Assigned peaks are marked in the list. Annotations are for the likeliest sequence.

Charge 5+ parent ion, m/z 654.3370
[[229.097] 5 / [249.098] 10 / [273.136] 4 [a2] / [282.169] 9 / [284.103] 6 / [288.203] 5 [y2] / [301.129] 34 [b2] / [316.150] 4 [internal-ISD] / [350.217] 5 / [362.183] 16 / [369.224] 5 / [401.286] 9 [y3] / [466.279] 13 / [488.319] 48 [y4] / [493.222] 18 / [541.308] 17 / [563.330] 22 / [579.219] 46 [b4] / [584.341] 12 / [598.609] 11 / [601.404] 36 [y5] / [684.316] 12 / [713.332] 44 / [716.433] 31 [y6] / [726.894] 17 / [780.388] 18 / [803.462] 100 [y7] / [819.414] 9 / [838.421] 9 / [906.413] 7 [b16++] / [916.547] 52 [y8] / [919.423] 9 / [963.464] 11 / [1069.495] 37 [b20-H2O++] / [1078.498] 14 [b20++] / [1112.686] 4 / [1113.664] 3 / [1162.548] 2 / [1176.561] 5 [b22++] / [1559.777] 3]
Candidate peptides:
* YHYDPHSVHSVHGPPTLSGSPVISDISLIR - highly likely, 90%
Modifications: none; Elemental formula: C147H223N41O44; Precursor mass error: +0.4 ppm; Share of listed intensity explained: 60%; Protein match: Zinc finger protein GLI2 (Gli2, Q0VGT2); Species: Mus musculus; Neutral mass: 3266.649 Da

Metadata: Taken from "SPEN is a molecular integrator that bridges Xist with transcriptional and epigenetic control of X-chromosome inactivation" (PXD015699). The specimen is from Mus musculus. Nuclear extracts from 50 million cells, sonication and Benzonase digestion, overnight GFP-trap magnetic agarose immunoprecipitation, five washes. The sample: material: nuclear extract; extract: GFP-trap immunoprecipitate. The protease used was trypsin. Spectra from Q Exactive HF-X, fragmentation method HCD.